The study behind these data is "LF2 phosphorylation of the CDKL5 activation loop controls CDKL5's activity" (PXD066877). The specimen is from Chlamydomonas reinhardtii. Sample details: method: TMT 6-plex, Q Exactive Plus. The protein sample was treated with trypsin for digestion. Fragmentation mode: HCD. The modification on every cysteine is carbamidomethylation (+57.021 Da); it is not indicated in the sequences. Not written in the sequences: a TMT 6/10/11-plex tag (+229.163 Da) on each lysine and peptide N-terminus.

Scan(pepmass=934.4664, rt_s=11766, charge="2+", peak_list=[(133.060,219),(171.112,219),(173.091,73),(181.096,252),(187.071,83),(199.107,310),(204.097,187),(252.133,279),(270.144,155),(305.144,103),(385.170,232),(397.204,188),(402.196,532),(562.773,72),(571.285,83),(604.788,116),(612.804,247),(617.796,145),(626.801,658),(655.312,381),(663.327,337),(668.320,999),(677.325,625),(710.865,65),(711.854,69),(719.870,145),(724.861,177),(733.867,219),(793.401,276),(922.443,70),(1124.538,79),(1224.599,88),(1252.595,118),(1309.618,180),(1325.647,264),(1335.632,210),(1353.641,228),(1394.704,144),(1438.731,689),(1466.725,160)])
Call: YREDETTQTLPTAN, confident
Molecular formula: C76[13C]4H127N20[15N]O30 | Theoretical neutral mass: 1866.9162 Da | Precursor mass error: +1.1 ppm | Backbone bonds with an ion: 9 of 13 | Source protein: Flagellar radial spoke protein 3 (RSP3, P12759) | Position in protein: 27-40 | Observed mass: 1866.918 Da
Fragment ions:
y1: 133.060
internal PT-CO: 171.112
internal TA: 173.091
internal PT-H2O: 181.096
y2-NH3: 187.071
internal PT: 199.107
y2: 204.097
internal PTA-H2O: 252.133
internal PTA: 270.144
y3: 305.144
y4-NH3: 385.170
y4: 402.196
b7++: 562.773
b8-H2O++: 617.796
b8++: 626.801
b9-H2O++: 668.320
b9++: 677.325
b10-H2O++: 724.861
b10++: 733.867
b4: 793.401
b5: 922.443
b7: 1124.538
a8: 1224.599
b8: 1252.595
a9: 1325.647
b9-H2O: 1335.632
b9: 1353.641
a10: 1438.731
b10: 1466.725